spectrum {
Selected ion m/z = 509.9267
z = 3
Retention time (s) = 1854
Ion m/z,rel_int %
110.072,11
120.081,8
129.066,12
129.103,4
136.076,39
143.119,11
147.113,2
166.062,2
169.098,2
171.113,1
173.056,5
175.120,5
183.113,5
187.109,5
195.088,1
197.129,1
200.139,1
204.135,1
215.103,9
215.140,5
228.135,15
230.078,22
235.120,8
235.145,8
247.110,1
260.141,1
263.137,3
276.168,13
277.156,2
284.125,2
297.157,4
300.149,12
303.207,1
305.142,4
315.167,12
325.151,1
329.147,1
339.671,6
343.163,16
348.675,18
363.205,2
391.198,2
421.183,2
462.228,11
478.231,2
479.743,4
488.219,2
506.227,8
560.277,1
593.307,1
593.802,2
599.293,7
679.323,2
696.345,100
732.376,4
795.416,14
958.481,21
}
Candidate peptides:
1) GAVDGGIYVPHGETR [0.99]
Share of listed intensity explained: 84%
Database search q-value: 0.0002
Order not fixed by the main ion series: G1-A2, G5-I7, G12-E13
Fragment annotation:
- 110.07: immonium H
- 129.07: b2
- 136.08: immonium Y
- 143.12: int. AV-CO
- 171.11: int. AV
- 173.06: int. DG
- 175.12: y1
- 187.11: int. VD-CO
- 195.09: int. HG
- 197.13: int. VP
- 200.14: a3
- 215.10: int. VD
- 228.14: b3
- 230.08: int. DGG
- 235.12: int. PH
- 276.17: y2
- 277.16: int. IY
- 300.15: y5²⁺
- 315.17: a4
- 325.15: b4-H2O
- 329.15: int. VDGG
- 339.67: y6-H2O²⁺
- 343.16: b4
- 348.68: y6²⁺
- 391.20: int. GGIY
- 421.18: int. PHGE
- 462.23: y4
- 479.74: y8²⁺
- 593.31: y11²⁺
- 599.29: y5
- 679.32: y6-NH3
- 696.35: y6
- 795.42: y7
- 958.48: y8

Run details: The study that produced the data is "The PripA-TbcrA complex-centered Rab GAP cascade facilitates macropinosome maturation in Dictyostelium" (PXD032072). Sample from Dictyostelium discoideum. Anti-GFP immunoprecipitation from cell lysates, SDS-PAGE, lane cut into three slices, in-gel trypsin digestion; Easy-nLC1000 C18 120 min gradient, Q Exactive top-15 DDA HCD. Proteins were subjected to digestion with trypsin. Instrument: Q Exactive, HCD.